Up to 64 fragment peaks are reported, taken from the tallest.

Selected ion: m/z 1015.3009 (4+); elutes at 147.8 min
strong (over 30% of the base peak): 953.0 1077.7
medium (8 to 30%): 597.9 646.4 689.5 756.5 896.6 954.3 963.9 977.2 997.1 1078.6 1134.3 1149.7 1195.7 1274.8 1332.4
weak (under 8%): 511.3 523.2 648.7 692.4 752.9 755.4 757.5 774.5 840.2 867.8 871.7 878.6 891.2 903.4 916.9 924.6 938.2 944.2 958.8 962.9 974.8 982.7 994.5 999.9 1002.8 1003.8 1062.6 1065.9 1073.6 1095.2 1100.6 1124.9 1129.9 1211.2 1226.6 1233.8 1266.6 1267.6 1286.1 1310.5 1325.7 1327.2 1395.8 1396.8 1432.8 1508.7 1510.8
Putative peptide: (+229.16)-SLVNIPADGVTVDPALLPPAC(+57.02)LGALGDLSVEQPVQFR
How sure: 0.90
Modified residues: a TMT 6/10/11-plex tag on the N-terminus and carbamidomethylation on C21 | Bonds covered: 10 of 36 | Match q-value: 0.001 | Protein: Lipopolysaccharide-responsive and beige-like anchor protein (LRBA, P50851) | Species: Homo sapiens | Observed mass: 4057.174 Da
Labelled peaks: 646.4 y5, 756.5 b5, 757.5 b5 13C, 774.5 y6, 896.6 a7 or b16++, 903.4 y7, 924.6 b7, 953.0 b17++, 1077.7 y20++, 1134.3 y21++, 1195.7 b10, 1274.8 y24++, 1332.4 y25++, 1395.8 b12, 1396.8 b12 13C, 1510.8 b13

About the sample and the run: The analysed material came from Homo sapiens. The digesting enzyme was trypsin. The peptide ions were fragmented by CID; the mass spectrometer was Orbitrap Fusion. Fragment masses are of low resolution, good to about 0.5 m/z.